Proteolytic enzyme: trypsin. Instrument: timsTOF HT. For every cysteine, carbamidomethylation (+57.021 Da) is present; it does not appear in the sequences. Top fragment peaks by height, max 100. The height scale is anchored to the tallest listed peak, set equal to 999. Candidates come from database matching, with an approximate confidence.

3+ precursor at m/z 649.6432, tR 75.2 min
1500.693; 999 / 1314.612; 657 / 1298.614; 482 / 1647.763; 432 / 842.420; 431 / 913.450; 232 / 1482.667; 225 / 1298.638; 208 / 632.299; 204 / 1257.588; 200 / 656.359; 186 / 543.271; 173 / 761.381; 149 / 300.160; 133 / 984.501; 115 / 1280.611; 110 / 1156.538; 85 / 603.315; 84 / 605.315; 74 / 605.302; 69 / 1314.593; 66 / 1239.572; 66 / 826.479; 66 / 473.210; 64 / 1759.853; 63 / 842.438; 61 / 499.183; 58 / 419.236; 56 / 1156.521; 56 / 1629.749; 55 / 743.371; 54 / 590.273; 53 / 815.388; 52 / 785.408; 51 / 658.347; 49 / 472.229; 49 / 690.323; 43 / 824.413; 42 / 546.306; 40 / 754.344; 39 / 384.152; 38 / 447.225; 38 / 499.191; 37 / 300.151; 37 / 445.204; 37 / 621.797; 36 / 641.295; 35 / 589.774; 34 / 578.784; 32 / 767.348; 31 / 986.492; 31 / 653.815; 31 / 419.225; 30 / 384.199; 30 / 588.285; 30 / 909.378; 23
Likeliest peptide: ADLFWGTGDAAGELAGHMK - 0.99
PTMs: none | Chemical formula: C86H127N23O27S | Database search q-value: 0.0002 | Stretches of unproven order: A1-L3, G8-D9, G16-K19
Peak labels: y4 (472.229), y5 (543.271), y6 (656.359), y7 (785.408), y8 (842.420), y9 (913.450), y10 (984.501), y12 (1156.538), y12 2+ (578.784), y13 (1257.588), y14 (1314.612), y15 (1500.693), y16 (1647.763), b3 (300.160), b4 (447.225), b6 (690.323), y7-H2O 2+ (384.199), y8-H2O (824.413), y13-H2O (1239.572), y15-H2O (1482.667), y16-H2O (1629.749), y16-H2O 2+ (815.388)